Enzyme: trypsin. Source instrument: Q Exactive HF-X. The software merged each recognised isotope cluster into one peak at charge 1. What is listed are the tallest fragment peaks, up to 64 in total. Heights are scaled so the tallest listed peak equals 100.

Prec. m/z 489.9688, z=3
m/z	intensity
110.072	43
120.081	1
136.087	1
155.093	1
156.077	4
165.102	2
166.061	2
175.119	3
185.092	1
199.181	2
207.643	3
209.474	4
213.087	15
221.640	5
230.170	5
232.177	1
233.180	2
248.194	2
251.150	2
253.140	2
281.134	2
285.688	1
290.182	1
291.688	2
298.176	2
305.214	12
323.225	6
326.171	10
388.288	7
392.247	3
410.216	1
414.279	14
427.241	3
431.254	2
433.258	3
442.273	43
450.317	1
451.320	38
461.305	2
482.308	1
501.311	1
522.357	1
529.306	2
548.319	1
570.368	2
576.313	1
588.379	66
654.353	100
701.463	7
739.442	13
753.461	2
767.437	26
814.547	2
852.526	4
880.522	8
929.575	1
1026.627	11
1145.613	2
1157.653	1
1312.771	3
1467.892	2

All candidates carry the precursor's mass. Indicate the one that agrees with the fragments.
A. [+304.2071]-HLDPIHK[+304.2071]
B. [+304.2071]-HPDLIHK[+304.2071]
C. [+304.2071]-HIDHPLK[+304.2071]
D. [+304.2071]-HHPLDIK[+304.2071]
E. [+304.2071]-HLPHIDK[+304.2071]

[+304.2071]-HPDLIHK[+304.2071], labeled B. In terms of matched b and y ions, the counts are 8 for A, 11 for B, 4 for C, 4 for D and 4 for E.

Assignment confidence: 99%
Ions assigned:
- imm. H, 110.072
- internal PD-CO, 185.092
- internal PD, 213.087
- b(1)^2+, 221.640
- internal IH, 251.150
- cleaved tag, 305.214
- internal PDL, 326.171
- a(1), 414.279
- b(1), 442.273
- y(1), 451.320
- y(2)-H2O, 570.368
- internal PDLIH, 576.313
- y(2), 588.379
- b(3), 654.353
- y(3), 701.463
- a(4), 739.442
- b(4), 767.437
- y(4), 814.547
- a(5), 852.526
- b(5), 880.522
- y(5), 929.575
- y(6), 1026.627
- precursor, 1467.892